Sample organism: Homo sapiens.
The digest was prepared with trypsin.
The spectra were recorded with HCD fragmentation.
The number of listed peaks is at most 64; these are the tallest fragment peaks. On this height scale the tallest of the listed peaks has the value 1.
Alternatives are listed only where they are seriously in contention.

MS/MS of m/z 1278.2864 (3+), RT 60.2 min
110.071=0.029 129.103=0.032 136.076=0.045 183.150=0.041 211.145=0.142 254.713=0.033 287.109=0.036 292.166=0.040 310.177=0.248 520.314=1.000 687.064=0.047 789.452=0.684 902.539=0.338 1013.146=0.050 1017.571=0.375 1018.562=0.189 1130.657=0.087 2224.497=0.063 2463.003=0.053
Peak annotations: 110.071 [H immonium] | 129.103 [y1-H2O] | 136.076 [Y immonium] | 183.150 [int. LP-CO] | 211.145 [int. LP] | 292.166 [y2-H2O] | 310.177 [y2] | 520.314 [y4] | 789.452 [y7] | 902.539 [y8] | 1017.571 [y9] | 1130.657 [y10]
Likeliest peptide: EQLLHNDEYQETMVESTFMYLTLDLPTAPLYK [toss-up, 60%]; else another sequence or form [toss-up, 40%]
Precursor neutral mass: 3831.837 Da